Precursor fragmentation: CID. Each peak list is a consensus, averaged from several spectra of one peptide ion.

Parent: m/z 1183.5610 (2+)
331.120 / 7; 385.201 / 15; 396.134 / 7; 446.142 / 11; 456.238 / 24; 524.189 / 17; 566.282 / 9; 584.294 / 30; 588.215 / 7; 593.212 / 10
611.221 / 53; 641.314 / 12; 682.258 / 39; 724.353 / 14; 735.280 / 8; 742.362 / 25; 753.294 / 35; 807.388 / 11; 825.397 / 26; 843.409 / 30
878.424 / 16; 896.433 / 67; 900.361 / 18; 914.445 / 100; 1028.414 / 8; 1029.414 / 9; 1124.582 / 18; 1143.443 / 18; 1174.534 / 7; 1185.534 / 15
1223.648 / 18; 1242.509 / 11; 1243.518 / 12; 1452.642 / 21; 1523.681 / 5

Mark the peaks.
internal-SQD: 331.12
b4: 385.20
y3: 396.13
internal-SQDD: 446.14
b5: 456.24
y4: 524.19
b6-H2O: 566.28
b6: 584.29
y5-H2O: 593.21
y5: 611.22
b7: 641.31
y6: 682.26
b8-H2O: 724.35
y7-H2O: 735.28
b8: 742.36
y7: 753.29
b9-H2O: 825.40
b9: 843.41
b10-H2O: 896.43
y8: 900.36
b10: 914.45
y9: 1028.41
y9+i: 1029.41
b12: 1124.58
y10: 1143.44
prec-H2O²⁺: 1174.53
b13: 1223.65
y11: 1242.51
y11+i: 1243.52
y13: 1452.64
y14: 1523.68

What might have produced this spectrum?
1) SSPLAQGTTAPIVDQFAASQDDF [0.99]